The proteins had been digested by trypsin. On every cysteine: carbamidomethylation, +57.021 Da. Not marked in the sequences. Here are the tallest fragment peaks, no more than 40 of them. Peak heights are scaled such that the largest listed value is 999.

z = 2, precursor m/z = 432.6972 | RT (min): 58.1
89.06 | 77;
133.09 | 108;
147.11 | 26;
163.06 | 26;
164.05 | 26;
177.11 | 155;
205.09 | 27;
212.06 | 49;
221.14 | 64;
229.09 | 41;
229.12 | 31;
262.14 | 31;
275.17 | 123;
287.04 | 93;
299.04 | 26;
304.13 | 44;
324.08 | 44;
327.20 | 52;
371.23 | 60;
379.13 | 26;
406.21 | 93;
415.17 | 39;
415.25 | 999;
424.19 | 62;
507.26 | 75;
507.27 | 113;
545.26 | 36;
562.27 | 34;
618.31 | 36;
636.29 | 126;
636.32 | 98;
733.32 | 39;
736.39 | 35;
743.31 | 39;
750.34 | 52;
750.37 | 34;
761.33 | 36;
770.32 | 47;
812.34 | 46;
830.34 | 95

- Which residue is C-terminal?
  K (lysine).

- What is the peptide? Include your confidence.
  * NNETMGAK: confident, 99%

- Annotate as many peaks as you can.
  147.11: y1; 212.06: b2-NH3; 229.09: b2; 275.17: y3; 406.21: y4; 424.19: precursor-NH3 2+; 507.26: y5; 636.29: y6; 733.32: y7-NH3; 750.34: y7

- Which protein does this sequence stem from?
  Elongation factor G (fusA, P56002, Helicobacter pylori), residues 187 to 194.

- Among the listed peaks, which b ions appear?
  b2.